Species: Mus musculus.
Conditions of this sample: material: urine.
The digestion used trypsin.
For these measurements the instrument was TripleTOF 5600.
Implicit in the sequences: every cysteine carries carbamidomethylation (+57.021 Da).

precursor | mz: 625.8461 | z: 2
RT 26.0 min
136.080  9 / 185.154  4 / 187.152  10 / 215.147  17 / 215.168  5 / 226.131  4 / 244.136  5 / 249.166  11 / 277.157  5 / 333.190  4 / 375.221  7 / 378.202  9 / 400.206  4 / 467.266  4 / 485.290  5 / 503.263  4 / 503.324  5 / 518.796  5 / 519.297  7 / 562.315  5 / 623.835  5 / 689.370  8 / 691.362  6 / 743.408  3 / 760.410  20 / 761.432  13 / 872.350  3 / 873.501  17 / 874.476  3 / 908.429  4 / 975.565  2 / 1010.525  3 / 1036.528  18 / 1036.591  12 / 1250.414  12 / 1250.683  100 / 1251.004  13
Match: TLYIAADKVEK
Probability: 99%
Chemical formula: C57H95N13O18
Calculated monoisotopic mass: 1249.6918 Da
Error: -11.3 ppm
Intensity explained: 21%
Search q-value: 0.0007
Precursor neutral mass: 1249.678 Da
Stretches of unproven order: T1-L2, A6-D7, E10-K11
Peak annotations: 375.22: y_3 | 503.32: y_4 | 689.37: y_6 | 760.41: y_7 | 873.50: y_8 | 518.80: y_9^2 | 378.20: b_3 | 562.32: b_5 | 975.57: b_9